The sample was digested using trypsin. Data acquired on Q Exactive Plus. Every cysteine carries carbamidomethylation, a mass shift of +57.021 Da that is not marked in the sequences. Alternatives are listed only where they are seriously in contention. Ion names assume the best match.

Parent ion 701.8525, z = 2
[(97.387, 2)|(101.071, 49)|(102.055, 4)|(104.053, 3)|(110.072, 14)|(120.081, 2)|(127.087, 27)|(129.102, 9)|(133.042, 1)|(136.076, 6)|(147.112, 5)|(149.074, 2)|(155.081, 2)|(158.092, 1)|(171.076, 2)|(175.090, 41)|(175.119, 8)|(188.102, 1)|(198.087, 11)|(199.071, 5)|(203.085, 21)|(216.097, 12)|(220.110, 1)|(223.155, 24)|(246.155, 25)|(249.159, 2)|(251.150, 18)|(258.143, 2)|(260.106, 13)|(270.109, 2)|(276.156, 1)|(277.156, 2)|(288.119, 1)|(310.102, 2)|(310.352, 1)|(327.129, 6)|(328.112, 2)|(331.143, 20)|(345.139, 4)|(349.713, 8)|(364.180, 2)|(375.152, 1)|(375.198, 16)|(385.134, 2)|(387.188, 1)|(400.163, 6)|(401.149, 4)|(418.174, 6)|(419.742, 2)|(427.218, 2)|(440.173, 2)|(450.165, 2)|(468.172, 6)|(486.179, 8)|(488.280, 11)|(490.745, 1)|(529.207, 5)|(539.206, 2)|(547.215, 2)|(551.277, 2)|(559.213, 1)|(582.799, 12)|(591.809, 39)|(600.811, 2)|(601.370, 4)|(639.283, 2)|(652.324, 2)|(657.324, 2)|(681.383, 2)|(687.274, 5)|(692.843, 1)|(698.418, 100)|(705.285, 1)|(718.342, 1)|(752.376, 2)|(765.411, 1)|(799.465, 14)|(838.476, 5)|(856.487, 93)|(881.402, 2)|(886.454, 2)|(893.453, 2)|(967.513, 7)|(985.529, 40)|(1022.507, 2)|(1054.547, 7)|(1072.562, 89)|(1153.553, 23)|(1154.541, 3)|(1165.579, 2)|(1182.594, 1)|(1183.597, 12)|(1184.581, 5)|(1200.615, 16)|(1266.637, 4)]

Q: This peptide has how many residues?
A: 13 residues long.

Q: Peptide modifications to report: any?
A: No modifications to list.

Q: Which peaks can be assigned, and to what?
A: immonium Q 101.071; immonium E 102.055; immonium M 104.053; y_1-NH3 158.092; a_2 175.090; y_1 175.119; internal QS-CO 188.102; internal QS-H2O 198.087; b_2 203.085; internal QS 216.097; y_2 246.155; internal MQ 260.106; internal EGT-H2O 270.109; internal EGT 288.119; internal QSE-H2O 327.129; b_3 331.143; internal QSE 345.139; y_6^2+ 349.713; internal SEGT 375.152; y_3 375.198; b_4-H2O 400.163; b_4-NH3 401.149; b_4 418.174; y_8-H2O^2+ 419.742; y_4 488.280; b_5-H2O 529.207; b_5 547.215; y_11-H2O^2+ 591.809; y_11^2+ 600.811; y_5 601.370; y_12-H2O^2+ 657.324; b_7-H2O 687.274; precursor-H2O^2+ 692.843; y_6 698.418; b_7 705.285; y_7 799.465; y_8-H2O 838.476; y_8 856.487; y_9-H2O 967.513; y_9 985.529; y_10-H2O 1054.547; y_10 1072.562; y_11-NH3 1183.597; y_11 1200.615

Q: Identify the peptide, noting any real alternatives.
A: AMQSEGTPLLEAR
Chance of being right: 99%
Alternatives: n/a